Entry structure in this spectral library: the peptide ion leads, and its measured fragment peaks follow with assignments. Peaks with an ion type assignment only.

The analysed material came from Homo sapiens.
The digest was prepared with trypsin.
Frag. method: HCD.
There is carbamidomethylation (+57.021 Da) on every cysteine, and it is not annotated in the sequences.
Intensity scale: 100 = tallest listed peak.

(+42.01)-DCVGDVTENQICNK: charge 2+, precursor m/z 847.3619
129.1024 (34) y1-H2O
130.0501 (18) a1
130.0862 (9) y1-NH3
133.0432 (18) Imm-C(cam)
147.1130 (9) y1
231.0979 (12) TE internal
243.1086 (26) NQ internal
244.1304 (10) y2-NH3
261.1557 (24) y2
272.1245 (14) VGD internal
275.0817 (9) CN internal
290.0808 (24) a2
300.0655 (40) b2-H2O
318.0754 (100) b2
356.1925 (11) NQI internal
389.1492 (10) a3
399.1324 (13) b3-H2O
403.1770 (8) y3-H2O
404.1594 (16) y3-NH3
417.1461 (17) b3
421.1864 (77) y3
473.1975 (15) TENQ internal
534.2716 (28) y4
589.1926 (13) b5
645.3050 (4) y5-NH3
662.3277 (8) y5
759.3453 (7) y6-NH3
776.3696 (25) y6
905.4117 (14) y7
1006.4651 (36) y8
1260.5540 (7) y11-NH3
1277.5767 (33) y11
Posterior probability: 99%

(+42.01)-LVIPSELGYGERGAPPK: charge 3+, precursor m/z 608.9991
128.1069 (35) a1
147.1127 (14) y1
171.1125 (6) y3^2
185.0924 (8) PS internal
227.1756 (69) a2
244.1647 (6) y2
255.1704 (87) b2
296.1256 (8) PSE-H2O internal
314.1369 (16) PSE internal
341.2171 (32) y3
427.2176 (6) IPSE internal
486.5862 (7) y14^3
486.9213 (7) y14^3 13C
516.2660 (4) y10^2
637.3302 (8) y12^2
680.8475 (13) y13^2
720.3692 (8) y14-H2O^2
729.3717 (100) y14^2
785.9081 (16) y15^2
811.4315 (6) y8
835.4494 (6) y16^2
974.5106 (4) y9
1031.5181 (16) y10
1071.5635 (5) b10
Posterior probability: 99%

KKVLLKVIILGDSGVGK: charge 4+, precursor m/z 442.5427
129.1026 (100) b2^2
130.0868 (20) y1-NH3
147.1132 (28) y1
185.1653 (21) VL-CO internal
186.1240 (18) y2-H2O
187.1080 (7) y2-NH3
204.1347 (62) y2
213.1600 (10) VL internal
257.1981 (8) b2
303.2030 (12) y3
317.1083 (6) GDSG internal
341.2563 (7) KVL internal
356.2659 (7) b3
360.2247 (21) y4
405.3030 (9) b7^2
447.2574 (30) y5
454.3408 (11) KVLL internal
461.8445 (17) b8^2
469.3499 (8) b4
518.3862 (8) b9^2
562.2831 (11) y6
582.4361 (20) b5
601.2946 (9) y7-H2O
619.3058 (37) y7
710.5245 (7) b6
809.5994 (11) b7
922.6787 (6) b8
Posterior probability: 99%